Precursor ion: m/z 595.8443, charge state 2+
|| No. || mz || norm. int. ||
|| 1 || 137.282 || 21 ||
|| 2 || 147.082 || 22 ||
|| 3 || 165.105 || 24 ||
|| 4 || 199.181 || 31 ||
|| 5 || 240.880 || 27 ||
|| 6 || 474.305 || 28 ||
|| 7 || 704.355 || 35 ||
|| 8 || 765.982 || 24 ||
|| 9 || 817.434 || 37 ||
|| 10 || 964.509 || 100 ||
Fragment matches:
474.305 → y4
704.355 → y6 +DD
817.434 → y7 +I
964.509 → y8 +F
199.181 → a2
Putative peptide: LLFIDDSIVR
Posterior probability: 0.90
Modified residues: none | Molecular formula: C55H91N13O16 | Monoisotopic mass: 1189.6707 Da | Bonds covered: 4 of 9 | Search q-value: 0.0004 | Precursor neutral mass: 1189.674 Da

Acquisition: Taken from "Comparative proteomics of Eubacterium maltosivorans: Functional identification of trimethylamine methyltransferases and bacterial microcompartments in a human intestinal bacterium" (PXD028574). Species sampled: Eubacterium maltosivorans. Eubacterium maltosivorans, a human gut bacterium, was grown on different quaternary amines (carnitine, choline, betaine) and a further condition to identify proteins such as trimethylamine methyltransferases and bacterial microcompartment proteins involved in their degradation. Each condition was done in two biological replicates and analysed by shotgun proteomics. The sample: material: cells; medium: basal medium with 2.5 g/L peptone and 2.5 g/L yeast extract; treatment: betaine; dose: 20 mM; time: late exponential phase. The sample was digested using trypsin. Note that the data were acquired on Orbitrap Exploris 480 with HCD fragmentation.